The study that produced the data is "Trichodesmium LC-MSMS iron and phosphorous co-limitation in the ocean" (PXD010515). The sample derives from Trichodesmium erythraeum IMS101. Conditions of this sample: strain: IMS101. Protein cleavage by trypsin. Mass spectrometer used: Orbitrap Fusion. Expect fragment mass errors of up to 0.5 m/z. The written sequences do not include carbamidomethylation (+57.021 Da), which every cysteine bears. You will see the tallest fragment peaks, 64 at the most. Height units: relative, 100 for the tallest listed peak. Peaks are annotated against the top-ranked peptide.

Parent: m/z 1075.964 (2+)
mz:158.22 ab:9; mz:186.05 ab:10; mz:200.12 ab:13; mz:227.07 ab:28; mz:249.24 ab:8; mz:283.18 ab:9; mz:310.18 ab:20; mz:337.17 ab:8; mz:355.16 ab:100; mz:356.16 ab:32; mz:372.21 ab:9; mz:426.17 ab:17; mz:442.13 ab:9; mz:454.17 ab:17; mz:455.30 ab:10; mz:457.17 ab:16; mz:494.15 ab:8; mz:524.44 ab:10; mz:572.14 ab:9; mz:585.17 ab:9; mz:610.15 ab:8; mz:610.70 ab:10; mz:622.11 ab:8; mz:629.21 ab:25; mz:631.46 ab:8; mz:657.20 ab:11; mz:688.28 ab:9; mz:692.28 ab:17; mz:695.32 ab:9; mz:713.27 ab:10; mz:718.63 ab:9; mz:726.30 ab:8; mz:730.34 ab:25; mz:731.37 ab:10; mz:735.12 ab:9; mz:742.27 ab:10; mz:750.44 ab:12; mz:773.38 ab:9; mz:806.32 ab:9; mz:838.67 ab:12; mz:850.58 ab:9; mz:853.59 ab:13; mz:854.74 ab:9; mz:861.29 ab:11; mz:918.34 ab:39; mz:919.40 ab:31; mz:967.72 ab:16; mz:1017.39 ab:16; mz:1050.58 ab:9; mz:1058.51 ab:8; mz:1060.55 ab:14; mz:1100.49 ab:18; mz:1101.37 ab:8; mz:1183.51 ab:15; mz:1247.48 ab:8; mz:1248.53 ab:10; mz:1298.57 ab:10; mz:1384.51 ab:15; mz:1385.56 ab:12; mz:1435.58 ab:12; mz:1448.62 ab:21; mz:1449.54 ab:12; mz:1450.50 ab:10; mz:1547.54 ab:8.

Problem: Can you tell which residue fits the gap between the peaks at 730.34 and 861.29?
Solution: The separation is 130.95, consistent with methionine (M) at residue mass 131.04.

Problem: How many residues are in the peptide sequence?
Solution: It contains 19 residues.

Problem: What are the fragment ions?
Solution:
186.05  b2
283.18  b3
310.18  y2
457.17  y3
572.14  y4
629.21  y5
713.27  y6-NH3 or y12²⁺
726.30  b7
730.34  y6
731.37  y6 M+1
806.32  y14²⁺
861.29  y7
918.34  y8
1017.39  y9

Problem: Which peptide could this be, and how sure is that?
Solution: NAPEQVSNM[Oxidation]M[Oxidation]VGMTGDFYK, very strong

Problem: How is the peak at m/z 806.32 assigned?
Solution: The ion y14²⁺ accounts for m/z 806.32: the last 14 residues (VSNMMVGMTGDFYK), charge 2+.

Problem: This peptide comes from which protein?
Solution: Nitroreductase (Tery_2657, Q111H3), residues 96 to 114.

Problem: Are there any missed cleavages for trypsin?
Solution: None.

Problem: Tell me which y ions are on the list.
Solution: y2, y3, y4, y5, y6, y7, y8, y9 and y14.